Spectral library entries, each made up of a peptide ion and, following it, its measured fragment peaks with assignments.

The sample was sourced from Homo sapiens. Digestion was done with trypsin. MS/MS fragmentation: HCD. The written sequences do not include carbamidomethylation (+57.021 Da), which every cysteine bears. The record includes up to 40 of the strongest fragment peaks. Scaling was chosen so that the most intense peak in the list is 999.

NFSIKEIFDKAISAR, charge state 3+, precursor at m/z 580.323
102.056 107 imm. E
120.081 813 imm. F
129.095 90
129.102 797
130.065 129
137.117 288
155.127 111
173.129 134 int SI-28
175.119 193 y1
201.124 96 int SI
217.097 118
232.345 88
234.123 999 a2
262.119 493 b2
275.921 84
326.762 114
327.560 95
331.141 124 b3-18
333.188 130 y3
446.271 512 y4
493.289 135
510.793 116 y9^2
517.311 807 y5
518.613 101
539.633 102
542.305 172 y14^3
566.304 90 y10-18^2
574.653 119 precursor-17^3
574.971 98
601.293 103
639.365 502 y11^2
645.403 166 y6
685.706 102
719.375 121 b6
739.419 733 y13^2
739.924 790 y13^2 isotope
760.431 105 y7
907.494 189 y8
1149.635 125 y10
1150.609 144
Certainty: very high, 99%

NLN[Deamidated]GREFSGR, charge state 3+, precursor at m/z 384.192
110.072 83
120.081 175 imm. F
129.102 424
130.086 91
136.076 137
141.102 115
147.113 161
155.118 89
156.102 42
175.119 91 y1
183.113 181
199.108 79
200.140 275 a2
201.124 999
227.103 77
229.118 78
232.141 51 y2
242.186 46
249.160 67
307.855 48
319.173 129 y3
348.232 94
349.506 81
372.841 200
404.707 479 y7^2
435.199 51
439.218 42
453.215 44 y8-18^2
453.708 104 y8-17^2
461.280 352
462.221 617 y8^2
466.241 50 y4
518.763 129 y9^2
523.755 82
534.268 67
558.398 49
609.263 53
632.300 79
647.352 58
695.457 83
Certainty: very high, 99%